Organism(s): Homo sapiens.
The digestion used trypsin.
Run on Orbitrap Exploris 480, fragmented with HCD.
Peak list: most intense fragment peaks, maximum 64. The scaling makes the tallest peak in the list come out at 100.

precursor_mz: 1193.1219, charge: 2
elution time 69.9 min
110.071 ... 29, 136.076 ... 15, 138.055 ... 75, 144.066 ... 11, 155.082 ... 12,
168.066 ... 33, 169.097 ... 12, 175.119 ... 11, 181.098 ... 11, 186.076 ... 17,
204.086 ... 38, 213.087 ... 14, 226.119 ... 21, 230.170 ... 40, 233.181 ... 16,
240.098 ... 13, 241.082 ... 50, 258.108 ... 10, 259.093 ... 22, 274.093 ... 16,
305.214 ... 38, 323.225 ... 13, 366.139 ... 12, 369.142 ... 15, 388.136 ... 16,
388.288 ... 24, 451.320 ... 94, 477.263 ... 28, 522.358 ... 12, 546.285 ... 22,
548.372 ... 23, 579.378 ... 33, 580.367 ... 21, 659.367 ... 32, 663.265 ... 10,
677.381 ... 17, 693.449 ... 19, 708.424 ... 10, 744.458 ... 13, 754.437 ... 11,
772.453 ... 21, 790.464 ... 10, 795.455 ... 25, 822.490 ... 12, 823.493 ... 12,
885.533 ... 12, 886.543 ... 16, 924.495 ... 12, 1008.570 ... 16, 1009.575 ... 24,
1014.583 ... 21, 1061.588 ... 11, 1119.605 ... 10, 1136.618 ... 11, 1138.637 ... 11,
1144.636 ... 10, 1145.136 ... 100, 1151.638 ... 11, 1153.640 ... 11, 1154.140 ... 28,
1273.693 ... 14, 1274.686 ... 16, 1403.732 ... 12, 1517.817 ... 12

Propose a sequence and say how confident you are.
[TMTpro]-GDS[Phospho]LILEHQWELEK[TMTpro]
Assignment confidence: almost certain

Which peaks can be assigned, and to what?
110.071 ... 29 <Imm-H>, 136.076 ... 15 <?>, 138.055 ... 75 <?>, 144.066 ... 11 <?>, 155.082 ... 12 <?>,
168.066 ... 33 <?>, 169.097 ... 12 <?>, 175.119 ... 11 <?>, 181.098 ... 11 <?>, 186.076 ... 17 <?>,
204.086 ... 38 <?>, 213.087 ... 14 <?>, 226.119 ... 21 <?>, 230.170 ... 40 <?>, 233.181 ... 16 <?>,
240.098 ... 13 <?>, 241.082 ... 50 <?>, 258.108 ... 10 <?>, 259.093 ... 22 <?>, 274.093 ... 16 <?>,
305.214 ... 38 <tag ion>, 323.225 ... 13 <?>, 366.139 ... 12 <?>, 369.142 ... 15 <?>, 388.136 ... 16 <?>,
388.288 ... 24 <?>, 451.320 ... 94 <y1>, 477.263 ... 28 <b2>, 522.358 ... 12 <?>, 546.285 ... 22 <b3-98>,
548.372 ... 23 <?>, 579.378 ... 33 <?>, 580.367 ... 21 <y2>, 659.367 ... 32 <b4-98>, 663.265 ... 10 <?>,
677.381 ... 17 <?>, 693.449 ... 19 <y3>, 708.424 ... 10 <?>, 744.458 ... 13 <?>, 754.437 ... 11 <?>,
772.453 ... 21 <b5-98>, 790.464 ... 10 <?>, 795.455 ... 25 <?>, 822.490 ... 12 <y4>, 823.493 ... 12 <y4 isotope>,
885.533 ... 12 <b6-98>, 886.543 ... 16 <?>, 924.495 ... 12 <?>, 1008.570 ... 16 <y5>, 1009.575 ... 24 <?>,
1014.583 ... 21 <b7-98>, 1061.588 ... 11 <?>, 1119.605 ... 10 <y6-17>, 1136.618 ... 11 <y6>, 1138.637 ... 11 <?>,
1144.636 ... 10 <?>, 1145.136 ... 100 <?>, 1151.638 ... 11 <b8-98>, 1153.640 ... 11 <?>, 1154.140 ... 28 <?>,
1273.693 ... 14 <y7>, 1274.686 ... 16 <y7 isotope>, 1403.732 ... 12 <?>, 1517.817 ... 12 <?>

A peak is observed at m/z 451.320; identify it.
m/z 451.320: y1, the last residue (K), charge 1+.

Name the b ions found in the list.
b2.

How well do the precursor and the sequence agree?
The theoretical value, m/z 1193.1210, yields a relative error of +0.8 ppm.